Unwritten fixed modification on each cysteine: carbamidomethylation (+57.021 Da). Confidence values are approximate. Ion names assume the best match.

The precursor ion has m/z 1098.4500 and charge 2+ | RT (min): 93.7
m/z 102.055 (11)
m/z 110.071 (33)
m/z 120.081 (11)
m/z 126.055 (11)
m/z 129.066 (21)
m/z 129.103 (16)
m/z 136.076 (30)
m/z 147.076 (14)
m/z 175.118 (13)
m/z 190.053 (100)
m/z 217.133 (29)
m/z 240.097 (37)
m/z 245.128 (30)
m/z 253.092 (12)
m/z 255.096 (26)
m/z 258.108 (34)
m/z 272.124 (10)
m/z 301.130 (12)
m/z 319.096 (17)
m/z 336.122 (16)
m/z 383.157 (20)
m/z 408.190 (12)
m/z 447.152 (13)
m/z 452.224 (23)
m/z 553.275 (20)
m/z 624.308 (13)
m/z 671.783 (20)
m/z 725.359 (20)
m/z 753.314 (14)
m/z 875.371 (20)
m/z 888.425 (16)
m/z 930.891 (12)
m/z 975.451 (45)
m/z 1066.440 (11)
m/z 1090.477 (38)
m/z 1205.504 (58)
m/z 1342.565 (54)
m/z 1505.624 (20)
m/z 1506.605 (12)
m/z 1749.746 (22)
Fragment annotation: 190.053 [b1]; 1205.504 [y11]; 1342.565 [y12]; 975.451 [y9]; 1090.477 [y10]; 240.097 [internal EQ-H2O]; 258.108 [internal EQ]; 110.071 [H immonium]; 245.128 [internal PF]; 136.076 [Y immonium]; 217.133 [internal PF-CO]; 255.096 [b2-CH4SO]; 452.224 [y4]; 1749.746 [y15]; 383.157 [b3-CH4SO]; 671.783 [y12(2+)]; 553.275 [y5]; 875.371 [y15(2+)]; 1505.624 [y13]; 725.359 [y7]; 319.096 [b2]; 888.425 [y8]; 753.314 [y13(2+)]; 175.118 [y1]; 624.308 [y6]; 447.152 [b3]; 253.092 [internal HD]; 408.190 [internal PFY]; 930.891 [y16-NH3(2+)]; 301.130 [internal YH]; 120.081 [F immonium]; 102.055 [E immonium]
Candidate: [Acetyl]-M[Oxidation]EQPFYHDDSYTATGYGR, very strong, 99%
Modifications: acetylation on the N-terminus and oxidation on M1
Calculated monoisotopic mass: 2194.8902 Da
Cleavages seen: 14 of 17
Protein: Transcription factor JunB (JUNB, P17275)
Taxon: Homo sapiens
Measured neutral mass: 2194.885 Da
Order not shown by the fragments: P4-F5, G15-G17

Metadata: The sample comes from Homo sapiens. Experimental condition: material: peripheral blood mononuclear cells; treatment: inflammatory stimulation; extract: nuclear proteins; method: Q Exactive LC-MS/MS. The proteins were cleaved with trypsin. The technique used to fragment the peptides was HCD.